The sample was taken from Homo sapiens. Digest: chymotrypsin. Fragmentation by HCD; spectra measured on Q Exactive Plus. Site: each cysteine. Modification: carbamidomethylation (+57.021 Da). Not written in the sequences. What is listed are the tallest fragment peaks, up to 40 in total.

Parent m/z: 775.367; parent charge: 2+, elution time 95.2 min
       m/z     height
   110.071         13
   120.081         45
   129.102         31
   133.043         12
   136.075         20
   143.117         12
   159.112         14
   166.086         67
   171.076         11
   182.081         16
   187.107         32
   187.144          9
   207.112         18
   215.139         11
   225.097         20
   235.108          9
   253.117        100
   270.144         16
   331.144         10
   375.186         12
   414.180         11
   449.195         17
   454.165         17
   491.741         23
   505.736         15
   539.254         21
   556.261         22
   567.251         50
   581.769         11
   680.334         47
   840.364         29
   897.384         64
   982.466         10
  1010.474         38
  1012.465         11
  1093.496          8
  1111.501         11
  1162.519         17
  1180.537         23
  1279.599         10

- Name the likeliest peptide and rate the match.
  - SHDNIICGITSVSF, high, 99%

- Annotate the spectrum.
  166.086 → y1
253.117 → y2
225.097 → b2
454.165 → b4
567.251 → b5
680.334 → b6
840.364 → b7
897.384 → b8
449.195 → b8^2+
1010.474 → b9
505.736 → b9^2+
556.261 → b10^2+
235.108 → y2-H2O
1093.496 → b10-H2O
1180.537 → b11-H2O
1279.599 → b12-H2O
539.254 → a5
159.112 → int SV-CO
187.107 → int SV
187.144 → int IT-CO
215.139 → int IT
331.144 → int ICG
375.186 → int TSVS
110.071 → imm H
120.081 → imm F
133.043 → imm C(cam)

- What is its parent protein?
  Guanine nucleotide-binding protein G(I)/G(S)/G(T) subunit beta-1 (GNB1, P62873), residues 265 to 278.

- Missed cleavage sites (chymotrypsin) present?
  No.

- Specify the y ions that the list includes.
  y1 and y2.